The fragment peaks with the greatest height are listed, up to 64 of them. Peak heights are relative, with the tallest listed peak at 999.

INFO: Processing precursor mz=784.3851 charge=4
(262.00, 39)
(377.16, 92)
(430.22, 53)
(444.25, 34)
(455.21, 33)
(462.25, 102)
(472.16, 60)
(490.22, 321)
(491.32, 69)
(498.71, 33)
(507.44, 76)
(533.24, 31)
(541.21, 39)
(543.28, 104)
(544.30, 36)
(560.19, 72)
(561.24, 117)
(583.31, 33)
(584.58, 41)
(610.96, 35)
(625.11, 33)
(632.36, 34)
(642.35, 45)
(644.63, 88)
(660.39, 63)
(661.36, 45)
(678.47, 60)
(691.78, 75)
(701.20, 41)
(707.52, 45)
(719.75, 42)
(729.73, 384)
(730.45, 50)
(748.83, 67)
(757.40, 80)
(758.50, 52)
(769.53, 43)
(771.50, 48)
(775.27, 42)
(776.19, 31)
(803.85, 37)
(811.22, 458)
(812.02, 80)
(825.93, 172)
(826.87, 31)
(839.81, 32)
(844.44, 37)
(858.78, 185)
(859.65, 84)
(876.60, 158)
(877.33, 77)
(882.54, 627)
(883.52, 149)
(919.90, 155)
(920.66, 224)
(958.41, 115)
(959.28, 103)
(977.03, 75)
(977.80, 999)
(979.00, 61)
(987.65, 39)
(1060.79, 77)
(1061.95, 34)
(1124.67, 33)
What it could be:
1. GFGDIAVDSDNKYMYGIQYIGGWKPNPK with an M+1 precursor - probable
Elemental formula: C144H209N35O42S; Matched intensity: 47%; Neutral mass: 3133.511 Da (M+1 peak)
Peak assignments: 377.16 b4 | 455.21 y4 | 462.25 a5 | 490.22 b5 | 491.32 b5+i | 543.28 b6-18 | 544.30 b6-18+i | 561.24 b6 | 583.31 y5 | 632.36 a7 | 642.35 b7-18 | 644.63 y11^2 | 660.39 b7 | 729.73 y13^2 | 769.53 y6 | 775.27 b8 | 811.22 y14^2 | 844.44 b9-18 | 876.60 y15^2 | 882.54 y23^3 | 883.52 y8 | 919.90 y24^3

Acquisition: Material from Cutibacterium granulosum DSM 20700 was analysed. The proteins were cleaved with trypsin. Tandem mass spectra were obtained on Orbitrap Fusion Lumos by means of CID fragmentation. Expect fragment mass errors of up to 0.5 m/z.